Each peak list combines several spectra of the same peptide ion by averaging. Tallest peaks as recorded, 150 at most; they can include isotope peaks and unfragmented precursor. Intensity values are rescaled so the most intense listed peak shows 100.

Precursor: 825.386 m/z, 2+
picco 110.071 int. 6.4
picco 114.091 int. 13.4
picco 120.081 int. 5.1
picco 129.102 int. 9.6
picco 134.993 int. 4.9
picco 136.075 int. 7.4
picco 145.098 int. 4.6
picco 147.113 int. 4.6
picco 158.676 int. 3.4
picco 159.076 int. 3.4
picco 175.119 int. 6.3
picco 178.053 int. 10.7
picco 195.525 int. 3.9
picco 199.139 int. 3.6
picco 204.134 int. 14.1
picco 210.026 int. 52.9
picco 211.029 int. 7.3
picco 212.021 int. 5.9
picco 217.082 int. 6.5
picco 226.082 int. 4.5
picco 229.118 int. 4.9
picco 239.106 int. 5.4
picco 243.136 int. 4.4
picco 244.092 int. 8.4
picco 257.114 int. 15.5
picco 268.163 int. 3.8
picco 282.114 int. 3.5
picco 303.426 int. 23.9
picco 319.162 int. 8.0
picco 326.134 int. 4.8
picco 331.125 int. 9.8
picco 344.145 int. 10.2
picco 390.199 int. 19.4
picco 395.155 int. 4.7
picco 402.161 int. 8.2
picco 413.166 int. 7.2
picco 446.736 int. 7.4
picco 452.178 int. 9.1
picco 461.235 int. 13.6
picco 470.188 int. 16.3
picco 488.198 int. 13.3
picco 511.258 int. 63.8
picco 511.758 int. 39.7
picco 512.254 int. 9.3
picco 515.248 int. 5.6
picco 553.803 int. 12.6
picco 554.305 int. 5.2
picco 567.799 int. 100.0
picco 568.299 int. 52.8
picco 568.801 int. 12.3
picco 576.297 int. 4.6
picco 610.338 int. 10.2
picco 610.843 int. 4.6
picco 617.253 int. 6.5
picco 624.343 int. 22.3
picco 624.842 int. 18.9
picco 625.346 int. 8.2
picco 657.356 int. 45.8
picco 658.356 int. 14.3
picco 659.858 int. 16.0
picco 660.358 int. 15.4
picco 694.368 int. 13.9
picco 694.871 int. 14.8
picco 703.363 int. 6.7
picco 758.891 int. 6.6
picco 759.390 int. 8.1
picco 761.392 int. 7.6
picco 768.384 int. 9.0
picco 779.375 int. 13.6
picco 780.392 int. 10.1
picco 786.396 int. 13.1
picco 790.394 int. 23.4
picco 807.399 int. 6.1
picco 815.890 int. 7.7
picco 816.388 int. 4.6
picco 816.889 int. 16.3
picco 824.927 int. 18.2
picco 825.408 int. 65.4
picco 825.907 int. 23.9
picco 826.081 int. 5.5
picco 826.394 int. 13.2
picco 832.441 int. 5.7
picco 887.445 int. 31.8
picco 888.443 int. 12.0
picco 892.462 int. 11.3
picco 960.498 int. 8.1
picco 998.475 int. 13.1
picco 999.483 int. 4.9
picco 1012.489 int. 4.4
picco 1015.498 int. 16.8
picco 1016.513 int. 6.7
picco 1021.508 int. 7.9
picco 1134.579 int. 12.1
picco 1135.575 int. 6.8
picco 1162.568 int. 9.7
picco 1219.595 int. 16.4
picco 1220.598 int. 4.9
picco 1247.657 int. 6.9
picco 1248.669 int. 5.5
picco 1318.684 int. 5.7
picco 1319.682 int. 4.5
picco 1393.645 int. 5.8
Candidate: (ac)-VDSSGFQTEPVAADGK
Match probability: 99%
Modified residues: acetylation on the N-terminus
Elemental formula: C70H108N18O28
Calculated monoisotopic mass: 1648.7580 Da
Explained intensity: 35%
Bond coverage: 13 of 15
From protein: Outer membrane protein assembly factor BamB (bamB, P77774)
Location: 362-377
Order not shown by the fragments: V1-D2, P10-V11
Interpreted peaks: {"114.091": "a1", "120.081": "F immonium", "129.102": "y1-H2O", "147.113": "y1", "204.134": "y2", "229.118": "a2", "239.106": "b2-H2O", "244.092": "internal ADG", "257.114": "b2", "268.163": "internal PVA", "319.162": "y3", "326.134": "b3-H2O", "344.145": "b3", "390.199": "y4", "413.166": "b4-H2O", "461.235": "y5", "470.188": "b5-H2O", "488.198": "b5", "511.258": "internal PVAADG", "512.254": "internal PVAADG isotope", "617.253": "b6-H2O", "657.356": "y7", "658.356": "y7 isotope", "768.384": "y8-H2O", "786.396": "y8", "887.445": "y9", "888.443": "y9 isotope", "998.475": "y10-NH3", "999.483": "y10-NH3 isotope", "1015.498": "y10", "1016.513": "y10 isotope", "1162.568": "y11", "1219.595": "y12", "1220.598": "y12 isotope", "1393.645": "y14"}

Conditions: The biological source of the sample is Escherichia coli. How were the ions fragmented? By HCD.